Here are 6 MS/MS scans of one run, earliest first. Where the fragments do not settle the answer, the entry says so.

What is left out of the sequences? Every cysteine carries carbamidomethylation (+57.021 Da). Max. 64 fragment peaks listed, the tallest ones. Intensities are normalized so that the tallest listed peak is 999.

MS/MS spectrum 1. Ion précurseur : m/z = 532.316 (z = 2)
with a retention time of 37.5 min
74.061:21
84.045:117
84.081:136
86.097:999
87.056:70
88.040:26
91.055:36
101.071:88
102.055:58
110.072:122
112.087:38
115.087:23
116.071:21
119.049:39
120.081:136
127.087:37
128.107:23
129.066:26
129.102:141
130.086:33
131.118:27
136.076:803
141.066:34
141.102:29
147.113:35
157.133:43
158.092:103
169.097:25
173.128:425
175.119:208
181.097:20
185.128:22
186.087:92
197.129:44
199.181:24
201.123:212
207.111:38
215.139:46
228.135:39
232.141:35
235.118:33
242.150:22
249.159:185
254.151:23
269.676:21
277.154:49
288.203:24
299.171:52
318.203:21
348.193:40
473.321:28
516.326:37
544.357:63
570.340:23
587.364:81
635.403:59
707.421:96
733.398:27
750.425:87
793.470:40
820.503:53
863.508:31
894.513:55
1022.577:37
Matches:
* SILYWLLR - 70%
Ion assignments:
175.119  y1 +R
288.203  y2 +L
587.364  y4 +WL
750.425  y5 +Y
863.508  y6 +L
201.123  b2 +SI
158.092  y1-NH3
570.340  y4-NH3
733.398  y5-NH3
173.128  a2
249.159  int(LY-CO)
277.154  int(LY)
86.097  immonium L/I
112.087  immonium R-NH3
136.076  immonium Y

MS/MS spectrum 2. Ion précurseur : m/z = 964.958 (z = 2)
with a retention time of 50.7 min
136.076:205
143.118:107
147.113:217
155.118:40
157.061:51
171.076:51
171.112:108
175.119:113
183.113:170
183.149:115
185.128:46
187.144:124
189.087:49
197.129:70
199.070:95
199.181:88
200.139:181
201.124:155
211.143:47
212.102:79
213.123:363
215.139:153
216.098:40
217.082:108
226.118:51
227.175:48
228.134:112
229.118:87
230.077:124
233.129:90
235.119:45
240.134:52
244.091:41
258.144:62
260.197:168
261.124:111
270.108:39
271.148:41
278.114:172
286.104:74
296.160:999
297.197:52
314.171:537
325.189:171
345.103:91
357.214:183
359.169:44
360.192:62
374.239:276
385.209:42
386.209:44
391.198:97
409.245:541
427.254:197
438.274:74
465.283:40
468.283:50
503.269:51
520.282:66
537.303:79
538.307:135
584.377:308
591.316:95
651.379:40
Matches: no reliable match

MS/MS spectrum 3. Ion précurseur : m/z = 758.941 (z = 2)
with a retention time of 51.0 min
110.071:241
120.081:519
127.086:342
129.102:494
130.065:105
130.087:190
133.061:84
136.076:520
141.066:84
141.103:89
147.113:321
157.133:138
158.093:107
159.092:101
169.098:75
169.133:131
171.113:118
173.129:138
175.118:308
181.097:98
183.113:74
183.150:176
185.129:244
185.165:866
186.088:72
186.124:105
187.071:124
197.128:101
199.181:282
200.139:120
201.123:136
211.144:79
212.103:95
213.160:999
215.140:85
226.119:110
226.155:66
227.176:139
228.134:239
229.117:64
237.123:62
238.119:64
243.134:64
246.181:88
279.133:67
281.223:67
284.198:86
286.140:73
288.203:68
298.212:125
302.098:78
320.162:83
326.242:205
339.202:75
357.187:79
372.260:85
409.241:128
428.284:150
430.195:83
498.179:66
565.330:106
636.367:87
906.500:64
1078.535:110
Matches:
* VIILGDGNVAGVYVK - 98%
Theoretical neutral mass: 1515.8661 Da
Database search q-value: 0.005
Order taken from the database: V1-I2, G5-D6, G7-V9, G11-V12
Ion assignments:
147.113  y1 +K
246.181  y2 +V
409.241  y3 +Y
565.330  y5 +GV
636.367  y6 +A
906.500  y9 +GNV
1078.535  y11 +GD
213.160  b2 +VI
326.242  b3 +I
129.102  y1-H2O
130.087  y1-NH3
185.165  a2
228.134  int(VAG)
286.140  int(LGD)
320.162  int(GVY)
136.076  immonium Y

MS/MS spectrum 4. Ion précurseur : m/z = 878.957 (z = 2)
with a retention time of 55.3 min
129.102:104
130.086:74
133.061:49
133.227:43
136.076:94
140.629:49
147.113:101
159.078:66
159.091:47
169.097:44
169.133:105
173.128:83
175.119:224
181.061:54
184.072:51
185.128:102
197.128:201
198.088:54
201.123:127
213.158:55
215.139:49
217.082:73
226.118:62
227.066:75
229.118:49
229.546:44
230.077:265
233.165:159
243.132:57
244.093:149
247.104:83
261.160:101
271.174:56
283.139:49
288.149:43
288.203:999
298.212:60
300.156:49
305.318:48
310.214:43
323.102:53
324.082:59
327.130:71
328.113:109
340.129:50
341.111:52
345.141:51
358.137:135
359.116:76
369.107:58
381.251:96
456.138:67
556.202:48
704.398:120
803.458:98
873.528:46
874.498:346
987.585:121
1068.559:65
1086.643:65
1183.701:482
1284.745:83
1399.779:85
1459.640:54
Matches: unassigned

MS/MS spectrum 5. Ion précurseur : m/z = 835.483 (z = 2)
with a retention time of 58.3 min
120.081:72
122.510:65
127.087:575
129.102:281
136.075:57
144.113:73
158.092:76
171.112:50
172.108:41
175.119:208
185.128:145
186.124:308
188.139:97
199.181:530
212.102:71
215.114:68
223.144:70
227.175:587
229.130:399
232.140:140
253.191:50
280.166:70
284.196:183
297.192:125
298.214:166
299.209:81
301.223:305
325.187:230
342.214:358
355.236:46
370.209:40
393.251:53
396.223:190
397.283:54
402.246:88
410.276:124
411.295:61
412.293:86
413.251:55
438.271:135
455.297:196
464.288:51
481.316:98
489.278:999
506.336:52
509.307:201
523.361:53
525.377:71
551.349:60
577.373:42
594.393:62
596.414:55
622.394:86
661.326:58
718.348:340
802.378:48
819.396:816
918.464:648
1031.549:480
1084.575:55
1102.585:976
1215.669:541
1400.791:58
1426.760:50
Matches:
* LRGKVALITGGDSGIGR - 90%
Theoretical neutral mass: 1668.9635 Da
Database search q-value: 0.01
Order taken from the database: L1-R2, G3-K4, V5-I8, G11-D12, G14-I15
Ion assignments:
175.119  y1 +R
232.140  y2 +G
402.246  y4 +GI
489.278  y5 +S
661.326  y7 +GD
718.348  y8 +G
819.396  y9 +T
1215.669  y13
1400.791  y15 +GK
158.092  y1-NH3
215.114  y2-NH3
284.196  int(VAL)
298.214  int(ALI)
299.209  int(KVA)
397.283  int(VALI)
412.293  int(KVAL)

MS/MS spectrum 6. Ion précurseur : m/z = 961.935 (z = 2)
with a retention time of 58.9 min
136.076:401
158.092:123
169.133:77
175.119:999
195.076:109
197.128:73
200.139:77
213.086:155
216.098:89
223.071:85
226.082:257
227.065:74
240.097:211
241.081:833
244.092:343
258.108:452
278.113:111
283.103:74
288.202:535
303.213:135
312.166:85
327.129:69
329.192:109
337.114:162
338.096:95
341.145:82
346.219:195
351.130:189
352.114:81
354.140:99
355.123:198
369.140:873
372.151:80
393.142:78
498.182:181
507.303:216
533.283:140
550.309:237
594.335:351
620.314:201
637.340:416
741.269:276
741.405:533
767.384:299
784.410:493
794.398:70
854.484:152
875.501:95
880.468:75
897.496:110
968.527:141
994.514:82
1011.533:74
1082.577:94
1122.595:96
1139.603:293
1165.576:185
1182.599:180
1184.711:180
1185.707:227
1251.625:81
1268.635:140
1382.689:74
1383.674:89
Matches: unassigned

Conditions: Proteins were subjected to digestion with trypsin. The spectra were recorded with HCD fragmentation.